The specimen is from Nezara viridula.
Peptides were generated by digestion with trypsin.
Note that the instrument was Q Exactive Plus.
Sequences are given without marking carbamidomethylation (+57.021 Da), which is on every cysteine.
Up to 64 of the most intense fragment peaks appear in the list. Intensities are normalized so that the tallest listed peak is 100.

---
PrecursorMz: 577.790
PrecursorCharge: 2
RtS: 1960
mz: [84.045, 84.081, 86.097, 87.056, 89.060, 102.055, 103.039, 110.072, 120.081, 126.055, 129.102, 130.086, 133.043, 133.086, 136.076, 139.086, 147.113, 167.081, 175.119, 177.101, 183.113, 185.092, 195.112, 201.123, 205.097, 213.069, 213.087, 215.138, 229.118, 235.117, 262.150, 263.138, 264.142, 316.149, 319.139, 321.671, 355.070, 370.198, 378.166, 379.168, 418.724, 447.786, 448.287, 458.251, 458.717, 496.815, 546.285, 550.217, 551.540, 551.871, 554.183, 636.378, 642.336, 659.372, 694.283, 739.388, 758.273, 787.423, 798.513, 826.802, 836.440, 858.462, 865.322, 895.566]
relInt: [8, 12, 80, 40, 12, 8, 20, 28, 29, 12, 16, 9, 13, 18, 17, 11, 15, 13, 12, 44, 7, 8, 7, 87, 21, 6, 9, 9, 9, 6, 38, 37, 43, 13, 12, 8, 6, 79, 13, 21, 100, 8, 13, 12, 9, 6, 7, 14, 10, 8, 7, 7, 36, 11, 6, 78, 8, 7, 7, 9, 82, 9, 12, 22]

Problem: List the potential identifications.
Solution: GFNPPPSPWR, probability 0.99

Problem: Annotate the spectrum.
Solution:
ion	m/z
y7++	418.724
y7	836.440
y6++	370.198
y6	739.388
a2	177.101
N immonium	87.056
y5	642.336
F immonium	120.081
b2	205.097
y1	175.119
y3	458.251
b3	319.139
y5++	321.671

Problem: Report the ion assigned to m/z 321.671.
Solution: At m/z 321.671 the ion is y5++, which denotes the last 5 residues (PSPWR), charge 2+.

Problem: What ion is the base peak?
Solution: That peak, m/z 418.724, is y7++: the last 7 residues (PPPSPWR), charge 2+.